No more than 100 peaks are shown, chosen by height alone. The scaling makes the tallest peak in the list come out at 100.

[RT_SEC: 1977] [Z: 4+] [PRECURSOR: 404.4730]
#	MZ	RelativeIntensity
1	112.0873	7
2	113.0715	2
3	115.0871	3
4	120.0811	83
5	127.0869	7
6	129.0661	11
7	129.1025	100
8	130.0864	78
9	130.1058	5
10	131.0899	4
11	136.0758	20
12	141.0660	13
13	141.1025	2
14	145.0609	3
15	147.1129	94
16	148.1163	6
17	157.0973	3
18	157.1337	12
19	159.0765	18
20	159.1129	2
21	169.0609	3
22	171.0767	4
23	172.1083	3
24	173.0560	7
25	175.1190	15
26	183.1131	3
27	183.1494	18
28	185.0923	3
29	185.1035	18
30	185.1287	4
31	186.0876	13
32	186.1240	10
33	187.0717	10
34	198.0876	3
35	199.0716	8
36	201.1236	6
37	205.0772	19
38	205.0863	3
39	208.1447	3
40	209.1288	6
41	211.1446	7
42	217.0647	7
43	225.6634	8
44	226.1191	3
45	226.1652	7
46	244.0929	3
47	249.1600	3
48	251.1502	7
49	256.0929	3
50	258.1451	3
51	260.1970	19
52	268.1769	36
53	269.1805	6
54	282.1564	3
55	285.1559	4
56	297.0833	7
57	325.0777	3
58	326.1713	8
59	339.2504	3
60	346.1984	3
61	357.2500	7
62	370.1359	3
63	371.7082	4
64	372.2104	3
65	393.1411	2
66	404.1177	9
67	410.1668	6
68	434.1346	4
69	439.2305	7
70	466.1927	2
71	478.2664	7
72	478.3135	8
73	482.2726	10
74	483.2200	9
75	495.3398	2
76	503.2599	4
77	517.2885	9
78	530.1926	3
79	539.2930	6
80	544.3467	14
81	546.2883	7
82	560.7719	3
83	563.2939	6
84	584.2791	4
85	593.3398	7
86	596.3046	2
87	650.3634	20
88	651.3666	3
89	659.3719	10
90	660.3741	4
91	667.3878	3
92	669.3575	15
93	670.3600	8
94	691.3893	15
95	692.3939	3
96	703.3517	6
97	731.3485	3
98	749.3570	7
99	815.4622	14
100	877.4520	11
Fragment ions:
- 147.11: y1 +K
- 478.27: y4 +PSF
- 691.39: y6 +GR
- 346.20: y6++
- 877.45: y8 +GE
- 439.23: y8++
- 503.26: y10++ +GA
- 560.77: y11++ +D
- 495.34: b4
- 667.39: b6 +DG
- 129.10: y1-H2O
- 130.09: y1-NH3
- 268.18: b2-NH3
- 478.31: b4-NH3
- 593.34: b5-NH3
- 650.36: b6-NH3
- 186.09: GAG internal
- 244.09: DGA internal
- 326.17: PLD internal
- 482.27: RPLD internal
- 112.09: immonium R-NH3
- 120.08: immonium F
- 130.11: y1-H2O M+1
- 131.09: y1-NH3 M+1
- 148.12: y1 M+1
- 269.18: b2-NH3 M+1
- 651.37: b6-NH3 M+1
- 692.39: y6 M+1
Best hit: KRPLDGAGEGRPSFK (confidence 0.99)
Modifications: none; Chemical formula: C70H115N23O21; Monoisotopic mass: 1613.8638 Da; Mass error: -0.6 ppm; Bonds covered: 7 of 14; Neutral mass: 1613.863 Da; Order not shown by the fragments: K1-L4, G8-E9, G10-R11, P12-F14

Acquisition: Proteolytic enzyme: trypsin. The peptides were measured on Q Exactive.